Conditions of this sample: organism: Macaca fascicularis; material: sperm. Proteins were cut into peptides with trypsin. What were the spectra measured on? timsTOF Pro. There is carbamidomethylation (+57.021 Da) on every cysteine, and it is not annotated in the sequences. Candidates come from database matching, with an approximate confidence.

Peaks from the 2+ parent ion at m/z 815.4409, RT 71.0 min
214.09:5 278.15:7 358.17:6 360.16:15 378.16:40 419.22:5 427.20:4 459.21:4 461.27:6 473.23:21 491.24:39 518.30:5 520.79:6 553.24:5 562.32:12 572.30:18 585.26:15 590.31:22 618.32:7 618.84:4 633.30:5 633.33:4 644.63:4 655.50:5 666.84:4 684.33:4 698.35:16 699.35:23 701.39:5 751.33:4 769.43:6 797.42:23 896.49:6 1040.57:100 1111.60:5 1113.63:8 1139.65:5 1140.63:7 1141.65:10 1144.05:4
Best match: ETFLVPQDMILVPK 0.60
Measured neutral mass: 1628.867 Da
Explained peaks: 360.16 [b3-H2O], 378.16 [b3], 473.23 [b4-H2O], 491.24 [b4], 520.79 [y9²⁺], 562.32 [a5], 572.30 [b5-H2O], 585.26 [PQDMI internal], 590.31 [b5], 698.35 [PQDMIL internal], 797.42 [b7-H2O], 1040.57 [y9], 1139.65 [y10]